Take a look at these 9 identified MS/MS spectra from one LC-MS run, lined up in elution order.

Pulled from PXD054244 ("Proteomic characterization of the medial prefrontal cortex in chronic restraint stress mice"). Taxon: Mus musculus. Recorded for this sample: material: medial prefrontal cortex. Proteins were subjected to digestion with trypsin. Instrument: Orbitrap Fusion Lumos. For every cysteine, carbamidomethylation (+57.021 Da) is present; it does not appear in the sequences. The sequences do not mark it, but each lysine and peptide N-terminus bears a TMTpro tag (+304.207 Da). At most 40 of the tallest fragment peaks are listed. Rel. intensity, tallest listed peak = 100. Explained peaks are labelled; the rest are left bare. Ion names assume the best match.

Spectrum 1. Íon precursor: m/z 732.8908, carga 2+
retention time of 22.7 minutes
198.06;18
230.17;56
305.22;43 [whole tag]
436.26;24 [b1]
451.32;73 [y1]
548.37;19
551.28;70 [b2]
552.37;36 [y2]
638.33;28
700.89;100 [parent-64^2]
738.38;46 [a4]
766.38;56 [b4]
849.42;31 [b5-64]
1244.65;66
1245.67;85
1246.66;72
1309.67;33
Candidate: MDSQM[+15.9949]TK
Estimated confidence: very high, 99%
Other possibilities: none close
Intensity explained: 56%; Cleavages seen: 5 of 6; Protein match: Syntaxin-1B (Stx1b, P61264); Location: 182-188

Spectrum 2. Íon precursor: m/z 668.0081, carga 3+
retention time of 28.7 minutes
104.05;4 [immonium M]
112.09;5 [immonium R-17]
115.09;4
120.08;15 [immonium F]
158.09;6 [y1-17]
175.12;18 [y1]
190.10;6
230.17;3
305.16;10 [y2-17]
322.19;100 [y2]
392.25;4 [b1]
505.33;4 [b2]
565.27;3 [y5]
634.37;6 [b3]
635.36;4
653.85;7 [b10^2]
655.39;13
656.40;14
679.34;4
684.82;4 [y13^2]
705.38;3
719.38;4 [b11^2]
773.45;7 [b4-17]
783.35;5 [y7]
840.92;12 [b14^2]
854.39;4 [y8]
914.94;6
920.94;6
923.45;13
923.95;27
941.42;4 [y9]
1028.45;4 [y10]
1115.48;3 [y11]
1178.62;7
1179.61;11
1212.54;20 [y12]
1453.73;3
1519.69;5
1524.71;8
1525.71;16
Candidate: SLERPSSSASMAGDFR
Estimated confidence: very high, 99%
Other possibilities: none close
Intensity explained: 62%; Cleavages seen: 13 of 15; Protein match: Sorbin and SH3 domain-containing protein 2 (Sorbs2, Q3UTJ2); Location: 319-334

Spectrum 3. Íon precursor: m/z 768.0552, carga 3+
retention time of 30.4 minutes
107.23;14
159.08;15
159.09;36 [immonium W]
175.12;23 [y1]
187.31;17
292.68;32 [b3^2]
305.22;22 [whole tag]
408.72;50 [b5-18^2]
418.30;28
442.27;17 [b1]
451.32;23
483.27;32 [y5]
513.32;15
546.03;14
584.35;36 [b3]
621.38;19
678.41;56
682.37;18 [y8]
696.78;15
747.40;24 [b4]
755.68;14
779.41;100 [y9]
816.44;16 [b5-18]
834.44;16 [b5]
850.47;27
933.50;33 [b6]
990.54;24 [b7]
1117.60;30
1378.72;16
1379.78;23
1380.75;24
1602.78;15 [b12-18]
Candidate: HAAYSVGWEM[+15.9949]APAGAPGPGR
Estimated confidence: very high, 99%
Other possibilities: none close
Intensity explained: 59%; Cleavages seen: 10 of 19; Protein match: Immunoglobulin superfamily member 8 (Igsf8, Q8R366); Location: 336-355

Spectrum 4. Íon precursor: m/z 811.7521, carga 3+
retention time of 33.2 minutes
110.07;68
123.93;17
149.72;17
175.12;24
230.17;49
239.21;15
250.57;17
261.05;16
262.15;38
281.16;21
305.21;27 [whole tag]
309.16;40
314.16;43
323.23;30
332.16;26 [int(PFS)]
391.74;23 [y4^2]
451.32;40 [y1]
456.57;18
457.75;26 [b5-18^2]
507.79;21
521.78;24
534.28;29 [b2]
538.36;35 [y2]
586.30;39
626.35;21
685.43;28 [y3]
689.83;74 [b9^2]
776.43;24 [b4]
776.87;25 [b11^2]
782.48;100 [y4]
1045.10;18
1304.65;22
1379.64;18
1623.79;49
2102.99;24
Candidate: NDLERDDTDSSVPFSK
Estimated confidence: high, 90%
Other possibilities: none close
Intensity explained: 41%; Cleavages seen: 8 of 15; Protein match: Sprouty-related, EVH1 domain-containing protein 1 (Spred1, Q924S8); Location: 270-285

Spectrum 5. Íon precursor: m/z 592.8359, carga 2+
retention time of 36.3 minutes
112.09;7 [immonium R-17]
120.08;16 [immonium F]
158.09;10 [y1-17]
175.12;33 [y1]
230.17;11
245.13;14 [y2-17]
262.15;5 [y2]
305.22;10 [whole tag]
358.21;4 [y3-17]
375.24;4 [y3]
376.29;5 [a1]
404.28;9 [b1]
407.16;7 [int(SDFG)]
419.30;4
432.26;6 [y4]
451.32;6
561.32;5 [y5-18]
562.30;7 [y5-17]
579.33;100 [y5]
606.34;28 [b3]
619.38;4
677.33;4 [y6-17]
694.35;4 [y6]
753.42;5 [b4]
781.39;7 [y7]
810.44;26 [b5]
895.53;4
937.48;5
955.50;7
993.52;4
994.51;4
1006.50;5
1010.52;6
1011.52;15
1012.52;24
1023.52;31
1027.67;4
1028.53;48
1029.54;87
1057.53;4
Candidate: VSDFGLSR
Estimated confidence: very high, 99%
Other possibilities: none close
Intensity explained: 54%; Cleavages seen: 7 of 7

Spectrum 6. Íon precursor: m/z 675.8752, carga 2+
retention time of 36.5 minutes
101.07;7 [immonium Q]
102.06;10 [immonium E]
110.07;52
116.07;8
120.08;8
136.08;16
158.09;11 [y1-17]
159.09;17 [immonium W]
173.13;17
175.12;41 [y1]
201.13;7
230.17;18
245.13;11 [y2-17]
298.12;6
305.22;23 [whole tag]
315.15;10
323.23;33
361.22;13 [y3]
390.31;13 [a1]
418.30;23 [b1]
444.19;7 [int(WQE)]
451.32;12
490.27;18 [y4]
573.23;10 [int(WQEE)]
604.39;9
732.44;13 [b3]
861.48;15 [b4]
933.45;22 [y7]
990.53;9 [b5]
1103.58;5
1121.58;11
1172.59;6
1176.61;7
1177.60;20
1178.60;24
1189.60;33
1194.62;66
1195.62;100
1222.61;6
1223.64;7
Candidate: IWQEEVSR
Estimated confidence: very high, 99%
Other possibilities: none close
Intensity explained: 35%; Cleavages seen: 5 of 7; Protein match: WASH complex subunit 5 (Washc5, Q8C2E7); Location: 769-776

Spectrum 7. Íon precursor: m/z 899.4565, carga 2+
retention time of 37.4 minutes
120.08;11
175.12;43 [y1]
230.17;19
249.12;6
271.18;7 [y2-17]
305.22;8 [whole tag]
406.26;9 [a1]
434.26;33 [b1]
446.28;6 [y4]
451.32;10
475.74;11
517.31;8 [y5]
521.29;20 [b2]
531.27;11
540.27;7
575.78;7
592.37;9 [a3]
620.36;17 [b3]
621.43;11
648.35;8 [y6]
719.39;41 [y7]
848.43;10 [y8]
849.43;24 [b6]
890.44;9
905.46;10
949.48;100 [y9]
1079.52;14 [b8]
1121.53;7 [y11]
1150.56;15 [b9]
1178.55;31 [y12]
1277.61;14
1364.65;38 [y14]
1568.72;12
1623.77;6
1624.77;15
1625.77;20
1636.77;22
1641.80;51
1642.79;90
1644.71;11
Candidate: ESVGGDTEAMASALR
Estimated confidence: very high, 99%
Other possibilities: none close
Intensity explained: 56%; Cleavages seen: 11 of 14; Protein match: Mannose-6-phosphate isomerase (Mpi, Q924M7); Location: 181-195

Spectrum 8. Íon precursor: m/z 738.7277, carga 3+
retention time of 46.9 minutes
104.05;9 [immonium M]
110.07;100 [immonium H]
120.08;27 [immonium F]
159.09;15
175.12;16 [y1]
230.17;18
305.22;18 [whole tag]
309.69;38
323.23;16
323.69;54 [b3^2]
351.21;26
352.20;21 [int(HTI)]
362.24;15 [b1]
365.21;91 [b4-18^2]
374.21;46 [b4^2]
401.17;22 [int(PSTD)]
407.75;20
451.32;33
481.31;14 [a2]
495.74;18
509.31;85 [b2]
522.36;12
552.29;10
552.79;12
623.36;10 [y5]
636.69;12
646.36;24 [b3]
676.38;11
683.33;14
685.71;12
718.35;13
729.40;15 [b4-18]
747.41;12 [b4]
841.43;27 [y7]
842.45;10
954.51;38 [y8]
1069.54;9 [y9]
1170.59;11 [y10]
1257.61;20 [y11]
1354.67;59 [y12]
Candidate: GFHTIPSTDISMFTLSR
Estimated confidence: very high, 99%
Other possibilities: none close
Intensity explained: 72%; Cleavages seen: 12 of 16; Protein match: Voltage-dependent calcium channel gamma-3 subunit (Cacng3, Q9JJV5); Location: 253-269

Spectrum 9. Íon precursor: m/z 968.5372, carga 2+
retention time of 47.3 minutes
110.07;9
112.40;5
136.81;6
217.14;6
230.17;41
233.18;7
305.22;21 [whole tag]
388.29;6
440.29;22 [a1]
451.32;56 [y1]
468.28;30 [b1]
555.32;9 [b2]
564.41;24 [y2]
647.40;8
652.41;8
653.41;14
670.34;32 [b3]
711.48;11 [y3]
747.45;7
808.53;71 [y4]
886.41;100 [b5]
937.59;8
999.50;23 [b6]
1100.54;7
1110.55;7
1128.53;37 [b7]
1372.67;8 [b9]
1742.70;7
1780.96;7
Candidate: YSDTDIEPFLK
Estimated confidence: very high, 99%
Other possibilities: none close
Intensity explained: 74%; Cleavages seen: 9 of 10; Protein match: Cytoskeleton-associated protein 5 (Ckap5, A2AGT5); Location: 1860-1870